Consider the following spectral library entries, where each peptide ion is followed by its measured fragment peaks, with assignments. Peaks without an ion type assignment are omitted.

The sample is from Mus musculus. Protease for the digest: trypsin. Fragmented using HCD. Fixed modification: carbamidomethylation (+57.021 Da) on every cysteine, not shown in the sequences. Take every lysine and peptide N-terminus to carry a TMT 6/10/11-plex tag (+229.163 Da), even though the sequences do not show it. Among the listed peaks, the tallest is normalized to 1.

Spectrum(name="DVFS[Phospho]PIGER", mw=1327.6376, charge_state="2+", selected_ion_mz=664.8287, peak_mz=[102.06,112.09,120.08,158.09,175.12,230.17,317.20,344.16,345.20,361.18,416.27,444.27,571.32,591.34,615.84,660.36,757.41,886.48], rel_int=[0.150,0.093,0.258,0.113,0.394,0.469,0.060,0.087,0.231,0.062,0.084,0.134,0.259,0.075,1.000,0.227,0.062,0.117], ann=["E immonium","R-NH3 immonium","F immonium","y1-NH3","y1","whole tag","a1","y3-NH3","b1","y3","a2","b2","y5","b3","precursor-H3PO4++","b4-H3PO4","b5-H3PO4","y8-H3PO4"])
ID confidence: 0.99

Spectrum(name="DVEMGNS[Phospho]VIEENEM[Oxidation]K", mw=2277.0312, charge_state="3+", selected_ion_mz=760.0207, peak_mz=[102.06,104.05,215.14,230.17,243.13,345.20,376.28,444.27,459.31,523.31,573.31,588.36,652.36,702.40,704.35,766.40,831.44,875.42,895.44,944.44,960.49,1024.49,1043.51], rel_int=[0.170,0.147,0.106,0.507,0.113,0.144,0.542,0.125,0.285,0.201,0.572,0.220,0.137,0.281,0.415,0.153,0.169,0.255,0.108,1.000,0.271,0.112,0.501], ann=["E immonium","M immonium","int. IE-CO","whole tag","int. IE","b1","y1","b2","y2-CH4SO","y2","b3","y3-CH4SO","y3","y4-CH4SO","b4","y4","y5-CH4SO","b6","y5","b7-H3PO4","y6-CH4SO","y6","b8-H3PO4"])
ID confidence: 0.99

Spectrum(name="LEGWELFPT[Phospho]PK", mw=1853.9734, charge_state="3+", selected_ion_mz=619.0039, peak_mz=[102.06,120.08,159.09,230.17,237.17,251.08,278.69,279.07,315.26,327.21,343.26,376.20,376.28,444.30,472.30,473.33,529.32,556.37,653.42,687.40,715.40,751.39,816.45,844.44,929.53,957.53,1076.60,1104.60], rel_int=[0.117,0.989,0.084,0.354,0.191,0.036,0.076,0.170,0.039,0.092,0.131,0.188,0.389,0.027,0.148,0.873,0.197,0.226,0.196,0.177,0.312,0.036,0.203,1.000,0.072,0.396,0.067,0.030], ann=["E immonium","F immonium","W immonium","whole tag","y2++","int. PT[Phospho]-CO","y3-H3PO4++","int. PT[Phospho]","a1","y4-H3PO4++","b1","y4++","y1","a2","b2","y2","b3","y3-H3PO4","y4-H3PO4","a4","b4","y4","a5","b5","a6","b6","a7","b7"])
ID confidence: 0.99

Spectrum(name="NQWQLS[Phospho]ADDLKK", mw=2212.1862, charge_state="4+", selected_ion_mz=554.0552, peak_mz=[101.07,159.09,230.17,344.21,367.27,376.28,423.81,444.28,472.27,481.33,538.84,574.36,608.87,630.36,658.35,665.41,758.41,786.41], rel_int=[0.241,1.000,0.287,0.291,0.134,0.135,0.338,0.194,0.971,0.327,0.317,0.180,0.408,0.111,0.297,0.511,0.049,0.198], ann=["Q immonium","W immonium","whole tag","b1","y2++","y1","y3++","a2","b2","y4++","y5++","y6++","y7-H3PO4++","a3","b3","y8-H3PO4++","a4","b4"])
ID confidence: 0.99